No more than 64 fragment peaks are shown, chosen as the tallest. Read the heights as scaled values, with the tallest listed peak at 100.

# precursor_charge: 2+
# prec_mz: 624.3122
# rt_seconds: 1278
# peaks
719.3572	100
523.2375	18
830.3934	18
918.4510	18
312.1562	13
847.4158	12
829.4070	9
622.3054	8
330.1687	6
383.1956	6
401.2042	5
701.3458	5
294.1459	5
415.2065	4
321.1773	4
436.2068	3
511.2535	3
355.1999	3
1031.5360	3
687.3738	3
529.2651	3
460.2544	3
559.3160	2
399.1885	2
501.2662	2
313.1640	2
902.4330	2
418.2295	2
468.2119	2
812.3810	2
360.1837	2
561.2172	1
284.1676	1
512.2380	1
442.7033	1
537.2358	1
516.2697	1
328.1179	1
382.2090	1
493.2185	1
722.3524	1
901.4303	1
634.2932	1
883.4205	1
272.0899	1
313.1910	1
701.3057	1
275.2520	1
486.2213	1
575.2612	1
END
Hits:
- ESLAQPVSDSSK, 99%
Formula: C51H86N14O22; Mass error: +4.6 ppm; Bonds covered: 8 of 11; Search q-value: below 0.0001; Source protein: Microtubule-associated protein 6 (MAP6, Q96JE9); Measured neutral mass: 1246.610 Da
Peak labels: y3 = 321.1773, y4 = 436.2068, y5 = 523.2375, y6 = 622.3054, y7 = 719.3572, y7^2 = 360.1837, y8 = 847.4158, y9 = 918.4510, y10 = 1031.5360, y10^2 = 516.2697, b3 = 330.1687, b4 = 401.2042, b5 = 529.2651, y7-H2O = 701.3458, y8-H2O = 829.4070, y8-NH3 = 830.3934, y8-H2O^2 = 415.2065, y9-NH3 = 901.4303, b3-H2O = 312.1562, b4-H2O = 383.1956, b5-H2O = 511.2535, b5-NH3 = 512.2380, a5 = 501.2662, int PVSD = 399.1885, int PVSDS = 486.2213

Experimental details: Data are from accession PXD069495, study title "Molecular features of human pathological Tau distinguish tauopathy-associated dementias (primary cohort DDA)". The sample was sourced from Homo sapiens. Experimental condition: material: cerebral cortex; clinical group: Alzheimer disease; extract: sarkosyl-insoluble fraction. The protease used was trypsin. Instrument | timsTOF Pro.